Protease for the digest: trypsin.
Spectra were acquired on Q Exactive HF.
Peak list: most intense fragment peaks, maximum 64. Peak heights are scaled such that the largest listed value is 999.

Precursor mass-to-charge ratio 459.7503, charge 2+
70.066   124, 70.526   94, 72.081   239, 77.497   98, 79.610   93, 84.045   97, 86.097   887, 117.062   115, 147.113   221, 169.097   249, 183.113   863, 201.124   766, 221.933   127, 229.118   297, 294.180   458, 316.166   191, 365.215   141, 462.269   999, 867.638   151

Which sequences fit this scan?
EVLDPAFK
Confidence: almost certain, 99%

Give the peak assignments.
70.066 imm(P) | 72.081 imm(V) | 84.045 imm(E-H2O) | 86.097 imm(L/I) | 147.113 y(1) | 169.097 int PA | 201.124 a(2) | 229.118 b(2) | 294.180 y(2) | 316.166 int PAF | 365.215 y(3) | 462.269 y(4)

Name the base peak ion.
The ion y(4) accounts for m/z 462.269: the last 4 residues (PAFK), charge 1+.

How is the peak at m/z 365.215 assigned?
That's y(3) at m/z 365.215, in other words the last 3 residues (AFK), charge 1+.

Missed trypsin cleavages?
None.

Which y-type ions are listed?
y1, y2, y3 and y4.